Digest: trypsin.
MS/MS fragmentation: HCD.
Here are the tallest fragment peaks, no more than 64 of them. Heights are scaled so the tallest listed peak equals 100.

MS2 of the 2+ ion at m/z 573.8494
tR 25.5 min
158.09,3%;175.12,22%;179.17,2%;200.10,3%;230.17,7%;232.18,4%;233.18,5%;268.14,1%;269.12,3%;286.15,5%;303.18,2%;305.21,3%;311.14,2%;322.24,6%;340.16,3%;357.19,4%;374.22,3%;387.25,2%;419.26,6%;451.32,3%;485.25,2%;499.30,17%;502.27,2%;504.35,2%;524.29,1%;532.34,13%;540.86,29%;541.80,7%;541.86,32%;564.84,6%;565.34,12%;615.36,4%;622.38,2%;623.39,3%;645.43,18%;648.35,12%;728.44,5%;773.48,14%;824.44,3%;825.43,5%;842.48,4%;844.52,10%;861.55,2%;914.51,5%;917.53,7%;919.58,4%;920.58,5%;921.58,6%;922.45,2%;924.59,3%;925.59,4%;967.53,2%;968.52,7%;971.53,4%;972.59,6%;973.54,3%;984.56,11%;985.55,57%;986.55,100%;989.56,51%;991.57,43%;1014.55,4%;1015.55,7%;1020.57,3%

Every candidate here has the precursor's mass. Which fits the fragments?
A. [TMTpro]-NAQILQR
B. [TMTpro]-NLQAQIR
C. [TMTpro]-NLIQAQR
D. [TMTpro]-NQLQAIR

Best fit: C
Looking at matched b and y ions, we get 6 for A, 6 for B, 11 for C and 4 for D.

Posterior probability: 99%
Labelled peaks:
  158.09 y1-NH3
  175.12 y1
  286.15 y2-NH3
  303.18 y2
  305.21 cleaved tag
  357.19 y3-NH3
  374.22 y3
  419.26 b1
  485.25 y4-NH3
  502.27 y4
  504.35 a2
  532.34 b2
  564.84 precursor-H2O²⁺
  565.34 precursor-NH3²⁺
  615.36 y5
  645.43 b3
  728.44 y6
  773.48 b4
  844.52 b5